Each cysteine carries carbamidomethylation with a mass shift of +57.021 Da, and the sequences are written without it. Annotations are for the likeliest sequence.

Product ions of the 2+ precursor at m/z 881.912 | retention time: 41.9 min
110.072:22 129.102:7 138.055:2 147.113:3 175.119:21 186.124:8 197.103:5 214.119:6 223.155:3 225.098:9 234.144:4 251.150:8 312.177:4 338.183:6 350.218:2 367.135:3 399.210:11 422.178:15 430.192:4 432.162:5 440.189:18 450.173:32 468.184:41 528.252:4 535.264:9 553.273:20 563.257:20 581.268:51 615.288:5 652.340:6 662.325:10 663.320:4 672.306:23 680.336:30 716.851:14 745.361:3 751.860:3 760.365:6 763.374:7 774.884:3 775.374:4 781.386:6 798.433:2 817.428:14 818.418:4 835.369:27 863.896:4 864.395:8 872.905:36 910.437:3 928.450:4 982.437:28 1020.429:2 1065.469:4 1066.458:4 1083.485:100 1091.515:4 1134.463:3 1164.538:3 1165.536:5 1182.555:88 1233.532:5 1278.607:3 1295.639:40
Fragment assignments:
ion	m/z
immonium H	110.072
y1	175.119
SH-CO internal	197.103
HL-CO internal	223.155
SH internal	225.098
HL internal	251.150
y2	312.177
SHL internal	338.183
HLV internal	350.218
y3	399.210
a4	440.189
b4-H2O	450.173
b4	468.184
y4	528.252
a5	553.273
b5-H2O	563.257
b5	581.268
y5	615.288
a6	652.340
b6-H2O	662.325
y6	672.306
b6	680.336
y12^2	716.851
y13-NH3^2	751.860
y13^2	760.365
b7-H2O	763.374
b7	781.386
y7	835.369
parent-H2O^2	872.905
b8-H2O	910.437
b8	928.450
y8	982.437
y9-H2O	1065.469
y9-NH3	1066.458
y9	1083.485
b9	1091.515
y10-H2O	1164.538
y10-NH3	1165.536
y10	1182.555
y11-NH3	1278.607
y11	1295.639
Call: ENSHLVTFYGSESHR (confidence 0.99)
Elemental formula: C76H111N23O26 | Share of listed intensity explained: 86% | Protein's organism: Homo sapiens | Precursor neutral mass: 1761.809 Da

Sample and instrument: The sample analysed here came from Homo sapiens. Digestion: trypsin. Fragmentation used: HCD.